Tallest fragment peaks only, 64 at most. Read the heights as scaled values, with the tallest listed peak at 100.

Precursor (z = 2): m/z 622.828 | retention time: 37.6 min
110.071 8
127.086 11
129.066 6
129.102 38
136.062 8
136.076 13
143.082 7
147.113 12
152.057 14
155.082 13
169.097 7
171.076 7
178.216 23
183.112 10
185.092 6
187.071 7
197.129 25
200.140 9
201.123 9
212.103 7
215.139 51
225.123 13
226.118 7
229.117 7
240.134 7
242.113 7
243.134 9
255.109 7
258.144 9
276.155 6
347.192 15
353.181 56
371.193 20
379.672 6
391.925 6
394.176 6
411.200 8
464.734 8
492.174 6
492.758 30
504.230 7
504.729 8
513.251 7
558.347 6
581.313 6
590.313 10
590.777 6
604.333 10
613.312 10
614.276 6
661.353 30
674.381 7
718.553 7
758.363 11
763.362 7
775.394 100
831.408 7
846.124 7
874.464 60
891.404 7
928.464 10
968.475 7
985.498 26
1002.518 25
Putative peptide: EIQVNGGTVAEK, probability 0.99
Intensity explained: 59%; Bonds covered: 8 of 11; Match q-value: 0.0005; Protein: Large ribosomal subunit protein uL3 (RPL3, P39023); Taxon: Homo sapiens; Neutral mass: 1243.641 Da
Ions assigned:
110.071 8 n/a
127.086 11 n/a
129.066 6 n/a
129.102 38 y1-H2O
136.062 8 n/a
136.076 13 n/a
143.082 7 n/a
147.113 12 y1
152.057 14 n/a
155.082 13 n/a
169.097 7 n/a
171.076 7 n/a
178.216 23 n/a
183.112 10 internal TV-H2O
185.092 6 n/a
187.071 7 n/a
197.129 25 n/a
200.140 9 n/a
201.123 9 internal TV
212.103 7 n/a
215.139 51 a2
225.123 13 b2-H2O
226.118 7 n/a
229.117 7 n/a
240.134 7 n/a
242.113 7 n/a
243.134 9 b2
255.109 7 n/a
258.144 9 y2-H2O
276.155 6 y2
347.192 15 y3
353.181 56 b3-H2O
371.193 20 b3
379.672 6 n/a
391.925 6 n/a
394.176 6 n/a
411.200 8 n/a
464.734 8 n/a
492.174 6 n/a
492.758 30 y10-H2O++
504.230 7 n/a
504.729 8 n/a
513.251 7 n/a
558.347 6 n/a
581.313 6 n/a
590.313 10 n/a
590.777 6 n/a
604.333 10 y6
613.312 10 n/a
614.276 6 n/a
661.353 30 y7
674.381 7 n/a
718.553 7 n/a
758.363 11 y8-NH3
763.362 7 n/a
775.394 100 y8
831.408 7 n/a
846.124 7 n/a
874.464 60 y9
891.404 7 n/a
928.464 10 n/a
968.475 7 n/a
985.498 26 y10-NH3
1002.518 25 y10

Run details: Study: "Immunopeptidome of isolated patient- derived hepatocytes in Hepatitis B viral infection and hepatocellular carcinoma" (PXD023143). Sample from Homo sapiens. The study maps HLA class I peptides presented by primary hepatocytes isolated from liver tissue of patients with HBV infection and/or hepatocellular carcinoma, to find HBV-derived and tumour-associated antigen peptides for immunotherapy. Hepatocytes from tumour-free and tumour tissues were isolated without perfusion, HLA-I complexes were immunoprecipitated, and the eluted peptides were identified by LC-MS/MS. The sample: extract: HLA-I bound peptides (immunoprecipitation). Peptides analyzed as is, no protease digest. Note that the data were acquired on Orbitrap Fusion Lumos with HCD fragmentation.